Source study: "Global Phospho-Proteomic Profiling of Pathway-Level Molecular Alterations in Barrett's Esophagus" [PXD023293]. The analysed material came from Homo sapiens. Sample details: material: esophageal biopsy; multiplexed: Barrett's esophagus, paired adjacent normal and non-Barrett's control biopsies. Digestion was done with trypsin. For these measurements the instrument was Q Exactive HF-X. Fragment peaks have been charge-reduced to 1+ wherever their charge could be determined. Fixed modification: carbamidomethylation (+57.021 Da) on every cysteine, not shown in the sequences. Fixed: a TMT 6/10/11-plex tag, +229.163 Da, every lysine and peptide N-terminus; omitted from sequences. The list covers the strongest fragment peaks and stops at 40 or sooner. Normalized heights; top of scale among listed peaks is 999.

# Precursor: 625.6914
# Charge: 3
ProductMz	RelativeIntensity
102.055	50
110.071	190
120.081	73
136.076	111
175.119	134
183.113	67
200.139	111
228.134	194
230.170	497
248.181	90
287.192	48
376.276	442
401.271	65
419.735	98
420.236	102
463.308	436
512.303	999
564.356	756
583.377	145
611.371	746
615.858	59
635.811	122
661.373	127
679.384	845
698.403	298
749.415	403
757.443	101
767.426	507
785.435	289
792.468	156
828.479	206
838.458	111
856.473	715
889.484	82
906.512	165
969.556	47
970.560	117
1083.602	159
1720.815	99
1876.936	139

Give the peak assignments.
376.276 = y1 +K | 463.308 = y2 +S | 564.356 = y3 +T | 679.384 = y4 +D | 792.468 = y5 +L | 906.512 = y6 +N | 287.192 = b1 +G | 512.303 = b3 +PQ | 611.371 = b4 +V | 698.403 = b5 +S | 785.435 = b6 +S | 856.473 = b7 +A | 969.556 = b8 +L | 1083.602 = b9 +N | 661.373 = y4-H2O | 889.484 = y6-NH3 | 767.426 = b6-H2O | 838.458 = b7-H2O | 583.377 = a4 | 757.443 = a6 | 828.479 = a7 | 200.139 = int. QV-CO | 228.134 = int. QV | 230.170 = tag ion

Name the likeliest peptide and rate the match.
GPQVSSALNLDTSK
Assignment confidence: 99%

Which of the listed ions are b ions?
b1, b3, b4, b5, b6, b7, b8 and b9.

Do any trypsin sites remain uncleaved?
Zero missed sites.

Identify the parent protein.
Neuroblast differentiation-associated protein AHNAK (AHNAK, Q09666), residues 5599 to 5612.